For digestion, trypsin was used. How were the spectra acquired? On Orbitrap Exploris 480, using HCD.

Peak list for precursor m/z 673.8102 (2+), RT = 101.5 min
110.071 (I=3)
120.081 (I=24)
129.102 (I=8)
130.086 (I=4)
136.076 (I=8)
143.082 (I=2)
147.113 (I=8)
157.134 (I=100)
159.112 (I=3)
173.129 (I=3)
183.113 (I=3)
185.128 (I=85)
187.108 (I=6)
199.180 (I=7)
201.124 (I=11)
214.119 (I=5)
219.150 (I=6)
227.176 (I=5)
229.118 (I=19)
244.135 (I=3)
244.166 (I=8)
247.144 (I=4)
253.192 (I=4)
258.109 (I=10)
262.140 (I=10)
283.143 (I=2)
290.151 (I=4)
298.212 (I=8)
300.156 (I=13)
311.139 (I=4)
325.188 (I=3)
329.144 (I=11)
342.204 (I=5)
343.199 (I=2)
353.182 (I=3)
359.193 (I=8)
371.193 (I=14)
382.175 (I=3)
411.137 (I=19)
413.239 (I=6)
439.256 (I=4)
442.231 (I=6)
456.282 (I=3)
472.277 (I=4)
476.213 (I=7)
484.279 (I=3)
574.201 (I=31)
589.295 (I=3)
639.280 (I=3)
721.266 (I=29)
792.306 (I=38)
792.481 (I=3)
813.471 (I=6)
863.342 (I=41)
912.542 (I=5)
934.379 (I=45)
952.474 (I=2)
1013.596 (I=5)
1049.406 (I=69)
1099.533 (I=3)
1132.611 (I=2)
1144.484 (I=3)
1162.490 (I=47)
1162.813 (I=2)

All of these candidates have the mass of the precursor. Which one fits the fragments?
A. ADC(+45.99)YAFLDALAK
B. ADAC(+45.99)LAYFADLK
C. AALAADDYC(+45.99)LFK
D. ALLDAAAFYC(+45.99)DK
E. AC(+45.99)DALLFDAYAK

Answer: D
Count the b and y ions that match: 1 for A, 2 for B, 2 for C, 14 for D and 1 for E.

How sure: 99%
Explained peaks: {"imm. F": 120.081, "y1-H2O": 129.102, "y1-NH3": 130.086, "imm. Y": 136.076, "internal AA": 143.082, "y1": 147.113, "a2": 157.134, "b2": 185.128, "internal LL-CO": 199.180, "internal LD-CO": 201.124, "internal AAA": 214.119, "internal LL": 227.176, "internal LD": 229.118, "internal DAA": 258.109, "y2": 262.140, "internal FY-CO": 283.143, "internal AAF": 290.151, "b3": 298.212, "internal LDA": 300.156, "internal FY": 311.139, "internal DAAA": 329.144, "internal LLD": 342.204, "internal LDAA": 371.193, "internal AFY": 382.175, "y3": 411.137, "b4": 413.239, "a5": 456.282, "b5": 484.279, "y4": 574.201, "y5": 721.266, "y6": 792.306, "y7": 863.342, "y8": 934.379, "y9": 1049.406, "y10-H2O": 1144.484, "y10": 1162.490}
Probable second peptide in the scan: VSFTVEVLLPDK/2 at m/z 673.88, with b2 187.108, y3 359.193, y4 472.277, y7 813.471, y8 912.542